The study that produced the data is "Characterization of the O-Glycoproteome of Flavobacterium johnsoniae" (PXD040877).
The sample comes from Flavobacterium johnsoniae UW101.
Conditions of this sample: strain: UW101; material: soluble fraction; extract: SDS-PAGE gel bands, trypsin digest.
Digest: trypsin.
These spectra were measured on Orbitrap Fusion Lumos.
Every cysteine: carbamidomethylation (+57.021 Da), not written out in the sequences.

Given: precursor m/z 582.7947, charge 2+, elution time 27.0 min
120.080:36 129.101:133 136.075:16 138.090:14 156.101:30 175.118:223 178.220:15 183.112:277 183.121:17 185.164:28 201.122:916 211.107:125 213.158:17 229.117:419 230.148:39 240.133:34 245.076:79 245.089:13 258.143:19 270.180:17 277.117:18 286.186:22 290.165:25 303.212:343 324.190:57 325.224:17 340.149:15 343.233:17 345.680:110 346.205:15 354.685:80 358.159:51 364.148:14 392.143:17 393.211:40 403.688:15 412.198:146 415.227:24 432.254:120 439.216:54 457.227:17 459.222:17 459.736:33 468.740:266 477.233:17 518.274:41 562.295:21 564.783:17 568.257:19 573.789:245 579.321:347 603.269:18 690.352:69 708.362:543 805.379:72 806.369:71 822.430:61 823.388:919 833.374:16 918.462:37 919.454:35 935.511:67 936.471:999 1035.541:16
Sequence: EVLDEFEKR
Assignment confidence: secure
Modifications: none | Formula: C51H81N13O18 | Theoretical neutral mass: 1163.5823 Da | Mass error: -6.4 ppm | Share of listed intensity explained: 88% | Backbone bonds with an ion: 8 of 8 | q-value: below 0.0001 | Organism: Flavobacterium johnsoniae | Order taken from the database: none
Interpreted peaks:
* 120.080 = imm. F
* 175.118 = y1
* 185.164 = internal VL-CO
* 201.122 = a2
* 211.107 = b2-H2O
* 213.158 = internal VL
* 229.117 = b2
* 240.133 = internal EK-H2O
* 245.076 = internal DE
* 258.143 = internal EK
* 277.117 = internal EF
* 286.186 = y2-NH3
* 290.165 = y4 2+
* 303.212 = y2
* 324.190 = b3-H2O
* 340.149 = internal LDE-H2O
* 345.680 = y5-H2O 2+
* 354.685 = y5 2+
* 358.159 = internal LDE
* 392.143 = internal DEF
* 403.688 = y6-NH3 2+
* 412.198 = y6 2+
* 415.227 = y3-NH3
* 432.254 = y3
* 439.216 = b4-H2O
* 457.227 = b4
* 459.736 = y7-H2O 2+
* 468.740 = y7 2+
* 518.274 = y8 2+
* 562.295 = y4-NH3
* 568.257 = b5-H2O
* 573.789 = p-H2O 2+
* 579.321 = y4
* 690.352 = y5-H2O
* 708.362 = y5
* 805.379 = y6-H2O
* 806.369 = y6-NH3
* 823.388 = y6
* 918.462 = y7-H2O
* 919.454 = y7-NH3
* 936.471 = y7
* 1035.541 = y8
Apparently also in the isolation window: TKLSFELAQK, charge 2, m/z 582.83; its peaks: b2 230.148, b3 343.233, y3 346.205, y7 822.430, y8 935.511